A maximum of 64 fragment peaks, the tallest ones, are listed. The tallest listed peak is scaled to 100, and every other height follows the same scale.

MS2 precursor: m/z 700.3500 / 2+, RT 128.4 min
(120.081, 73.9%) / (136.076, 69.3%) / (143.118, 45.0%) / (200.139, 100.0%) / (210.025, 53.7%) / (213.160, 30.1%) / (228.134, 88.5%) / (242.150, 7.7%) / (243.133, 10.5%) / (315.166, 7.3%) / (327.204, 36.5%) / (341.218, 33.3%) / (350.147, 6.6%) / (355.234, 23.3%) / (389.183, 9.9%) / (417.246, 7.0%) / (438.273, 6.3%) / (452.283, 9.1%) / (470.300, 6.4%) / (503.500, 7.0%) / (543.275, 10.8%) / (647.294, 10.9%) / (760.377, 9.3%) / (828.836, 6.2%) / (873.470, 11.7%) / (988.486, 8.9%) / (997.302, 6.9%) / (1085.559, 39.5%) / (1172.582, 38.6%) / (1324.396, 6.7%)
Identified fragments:
417.246  y3
647.294  y5
760.377  y6
873.470  y7
988.486  y8
1085.559  y9
543.275  y9^2
1172.582  y10
228.134  b2
315.166  b3
200.139  a2
243.133  int. LE
Assignment: NISPDLLDDLER, 90%
PTMs: none
Formula: C59H98N16O23
Precursor error: -9.7 ppm
Protein: RSD-2 domain-containing protein (rsd-2, Q9XUE3)
Residues: 1290-1301
Species: Caenorhabditis elegans
Stretches of unproven order: N1-I2, L10-R12

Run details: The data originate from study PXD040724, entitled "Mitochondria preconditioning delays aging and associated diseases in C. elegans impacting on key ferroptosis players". The origin of the sample is Caenorhabditis elegans. Experimental condition: material: whole worms; extract: tryptic digest of worm lysate. Enzyme used for proteolysis: trypsin. Measurements were performed with Q Exactive as the instrument.